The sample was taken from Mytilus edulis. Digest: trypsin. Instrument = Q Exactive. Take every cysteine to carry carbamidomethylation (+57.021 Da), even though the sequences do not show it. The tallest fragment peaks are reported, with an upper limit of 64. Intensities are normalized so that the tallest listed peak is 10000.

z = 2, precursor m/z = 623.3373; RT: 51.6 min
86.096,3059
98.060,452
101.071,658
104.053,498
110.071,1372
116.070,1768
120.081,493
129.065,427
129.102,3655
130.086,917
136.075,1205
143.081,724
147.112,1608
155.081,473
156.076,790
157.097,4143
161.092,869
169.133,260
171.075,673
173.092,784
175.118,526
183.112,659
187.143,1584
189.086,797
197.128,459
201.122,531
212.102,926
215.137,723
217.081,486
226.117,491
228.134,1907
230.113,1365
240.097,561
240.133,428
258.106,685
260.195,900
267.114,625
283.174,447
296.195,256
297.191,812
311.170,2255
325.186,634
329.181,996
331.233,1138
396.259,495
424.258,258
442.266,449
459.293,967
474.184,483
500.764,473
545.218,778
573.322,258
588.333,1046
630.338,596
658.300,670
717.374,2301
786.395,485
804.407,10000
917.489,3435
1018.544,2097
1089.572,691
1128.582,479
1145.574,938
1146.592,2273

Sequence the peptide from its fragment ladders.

The 2+ precursor ion, m/z 623.3373, has neutral mass 1244.660 Da.

y series, reading in from the C-terminus, initial value water plus a proton (19.018):
y1 147.112: +128.094 = K
y2 260.195: +113.083 = L/I
y3 331.233: +71.038 = A
y4 459.293: +128.060 = Q
y5 588.333: +129.040 = E
y6 717.374: +129.041 = E
y7 804.407: +87.033 = S
y8 917.489: +113.082 = L/I
y9 1018.544: +101.055 = T
y10 1089.572: +71.028 = A
y11 1146.592: +57.020 = G
Difference between MH+ and the last y ion: 99.08 = V

b series, reading in from the N-terminus, initial value a proton (1.007):
b? 157.097: +156.090 = tentatively R, or G + V, order unknown
b? 228.134: +71.037 = A
b? 329.181: +101.047 = T
b? 442.266: +113.085 = L/I

The matched sequence, VGATISEEQALK, has a theoretical mass of 1244.661 Da. The steps do not tell L from I, so the letters chosen there are not shown by the ladders.

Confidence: firm
Ion assignments: 147.11 y1, 260.20 y2, 331.23 y3, 459.29 y4, 588.33 y5, 717.37 y6, 804.41 y7, 917.49 y8, 1018.54 y9, 1089.57 y10, 1146.59 y11, 157.10 b2, 228.13 b3, 329.18 b4, 442.27 b5, 130.09 y1-NH3, 786.40 y7-H2O, 500.76 y9-H2O²⁺, 1128.58 y11-H2O, 311.17 b4-H2O, 424.26 b5-H2O, 129.10 a2, 129.07 int. GA, 155.08 int. AT-H2O, 173.09 int. AT, 183.11 int. IS-H2O, 187.14 int. TI-CO, 189.09 int. SE-CO, 197.13 int. TI-H2O, 201.12 int. IS, 212.10 int. GAT-H2O, 215.14 int. TI, 217.08 int. SE, 230.11 int. GAT, 240.10 int. EQ-H2O, 258.11 int. EQ, 474.18 int. SEEQ, 86.10 L/I immonium, 101.07 Q immonium